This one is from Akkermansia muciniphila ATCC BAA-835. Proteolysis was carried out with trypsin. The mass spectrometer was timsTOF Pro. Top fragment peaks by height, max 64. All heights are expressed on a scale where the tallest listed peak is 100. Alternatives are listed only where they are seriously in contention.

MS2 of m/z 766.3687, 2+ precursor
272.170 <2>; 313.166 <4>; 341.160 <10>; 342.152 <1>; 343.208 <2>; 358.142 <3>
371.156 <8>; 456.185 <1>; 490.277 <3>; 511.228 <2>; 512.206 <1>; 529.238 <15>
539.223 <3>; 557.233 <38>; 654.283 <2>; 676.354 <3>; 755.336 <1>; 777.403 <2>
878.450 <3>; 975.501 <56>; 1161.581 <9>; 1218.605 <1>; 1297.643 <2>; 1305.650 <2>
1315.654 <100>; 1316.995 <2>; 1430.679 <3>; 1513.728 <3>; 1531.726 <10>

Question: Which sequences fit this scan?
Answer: TDPGWPTTWFAPR, near certain, 99%

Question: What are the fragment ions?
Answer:
272.17  y2
343.21  y3
490.28  y4
676.35  y5
777.40  y6
878.45  y7
975.50  y8
1161.58  y9
1218.61  y10
1315.65  y11
1430.68  y12
371.16  b4
557.23  b5
654.28  b6
755.34  b7
1297.64  y11-H2O
539.22  b5-H2O
529.24  a5
1531.73  precursor
341.16  internal PGW
456.19  internal DPGW

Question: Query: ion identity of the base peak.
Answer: m/z 1315.654 represents y11, namely the last 11 residues (PGWPTTWFAPR), charge 1+.

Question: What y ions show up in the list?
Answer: y2, y3, y4, y5, y6, y7, y8, y9, y10, y11 and y12.